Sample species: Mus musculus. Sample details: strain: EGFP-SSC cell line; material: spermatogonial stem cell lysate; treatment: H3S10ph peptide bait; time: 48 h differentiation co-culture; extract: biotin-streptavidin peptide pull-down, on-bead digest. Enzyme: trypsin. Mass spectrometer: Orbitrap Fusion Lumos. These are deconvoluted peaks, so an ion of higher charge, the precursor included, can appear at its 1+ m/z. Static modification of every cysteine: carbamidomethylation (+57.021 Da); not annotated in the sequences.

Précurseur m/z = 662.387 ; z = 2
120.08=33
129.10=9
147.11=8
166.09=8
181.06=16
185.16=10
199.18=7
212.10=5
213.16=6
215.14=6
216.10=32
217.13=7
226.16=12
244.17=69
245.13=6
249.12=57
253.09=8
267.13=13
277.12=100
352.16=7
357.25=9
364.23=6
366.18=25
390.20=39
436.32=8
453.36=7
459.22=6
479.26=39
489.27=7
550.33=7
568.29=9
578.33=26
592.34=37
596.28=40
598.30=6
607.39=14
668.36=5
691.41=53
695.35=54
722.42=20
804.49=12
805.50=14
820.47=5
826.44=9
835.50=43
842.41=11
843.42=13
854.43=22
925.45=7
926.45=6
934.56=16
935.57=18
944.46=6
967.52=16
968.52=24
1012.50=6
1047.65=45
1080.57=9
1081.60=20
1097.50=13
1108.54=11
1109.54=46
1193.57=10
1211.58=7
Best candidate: FELVIDHLIPK (prob. 99%)
Chemical formula: C64H102N14O16
Theoretical neutral mass: 1322.7598 Da
Share of listed intensity explained: 52%
Bonds covered: 9 of 10
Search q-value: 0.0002
Order taken from the database: F1-E2
Ion assignments:
147.11  y1 +K
244.17  y2 +P
357.25  y3 +I
607.39  y5 +HL
722.42  y6 +D
835.50  y7 +I
934.56  y8 +V
1047.65  y9 +L
277.12  b2 +FE
390.20  b3 +L
489.27  b4 +V
854.43  b7 +IDH
967.52  b8 +L
129.10  y1-H2O
226.16  y2-H2O
249.12  a2
185.16  internal LV-CO
213.16  internal LV
253.09  internal DH
364.23  internal HLI
366.18  internal IDH
479.26  internal IDHL
120.08  F immonium
935.57  y8 iso1